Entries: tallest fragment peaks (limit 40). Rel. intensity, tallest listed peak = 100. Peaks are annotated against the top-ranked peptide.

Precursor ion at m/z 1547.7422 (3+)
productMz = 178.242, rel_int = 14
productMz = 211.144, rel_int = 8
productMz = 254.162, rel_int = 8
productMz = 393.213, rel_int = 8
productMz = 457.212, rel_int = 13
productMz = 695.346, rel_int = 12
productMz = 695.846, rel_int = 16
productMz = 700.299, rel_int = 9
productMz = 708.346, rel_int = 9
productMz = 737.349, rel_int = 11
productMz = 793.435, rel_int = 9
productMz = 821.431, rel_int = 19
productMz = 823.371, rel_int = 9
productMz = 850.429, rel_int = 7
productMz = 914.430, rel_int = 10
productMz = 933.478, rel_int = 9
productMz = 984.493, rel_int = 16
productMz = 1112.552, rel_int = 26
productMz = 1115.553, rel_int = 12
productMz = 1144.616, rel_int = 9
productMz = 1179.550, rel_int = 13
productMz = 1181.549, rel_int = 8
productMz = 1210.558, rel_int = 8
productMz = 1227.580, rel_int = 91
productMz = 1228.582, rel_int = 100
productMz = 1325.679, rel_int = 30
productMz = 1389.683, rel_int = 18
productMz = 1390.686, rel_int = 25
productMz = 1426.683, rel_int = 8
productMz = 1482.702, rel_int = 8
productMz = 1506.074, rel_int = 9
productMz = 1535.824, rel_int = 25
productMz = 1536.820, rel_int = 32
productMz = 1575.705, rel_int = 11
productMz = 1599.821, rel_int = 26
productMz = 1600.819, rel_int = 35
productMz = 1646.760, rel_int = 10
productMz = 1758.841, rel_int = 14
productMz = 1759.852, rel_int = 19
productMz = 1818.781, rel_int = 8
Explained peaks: 211.144: internal-IP, 254.162: b2, 393.213: y3-CH4SO, 457.212: y3, 695.346: y12 2+, 695.846: y12 2+ 13C, 700.299: y6, 708.346: b5, 737.349: y7-CH4SO, 793.435: a6, 821.431: b6, 850.429: y8-CH4SO, 914.430: y8, 984.493: b7, 1112.552: b8, 1115.553: y10-CH4SO, 1179.550: y10, 1210.558: b9-NH3, 1227.580: b9, 1228.582: b9 13C, 1325.679: y12-CH4SO, 1389.683: y12, 1390.686: y12 13C, 1482.702: b12, 1535.824: y14-CH4SO, 1536.820: y14-CH4SO 13C, 1599.821: y14, 1600.819: y14 13C, 1758.841: b14, 1759.852: b14 13C
Suggested sequence: RPYQYLYQDPTGYIFM[Oxidation]NQETFEQIPIPLHQITGADYM[Oxidation]K
Conf.: probable
Other candidates: n/a
Mods: oxidation on M16 and oxidation on M37
Formula: C213H310N50O63S2
Precursor error: +0.3 ppm
Matched intensity: 87%
Residues whose order the peaks leave open: R1-P2, Y3-Y5, P10-G12, Y13-I14, F15-I24, P25-I26, P27-L28, H29-Q30, I31-T32, G33-D35, Y36-K38

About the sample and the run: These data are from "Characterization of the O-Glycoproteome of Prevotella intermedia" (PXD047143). Species: Prevotella intermedia ATCC 25611 = DSM 20706. Conditions of this sample: strain: ATCC 25611. Digestion was done with trypsin. Fragment spectra were generated by HCD and measured on Orbitrap Fusion Lumos.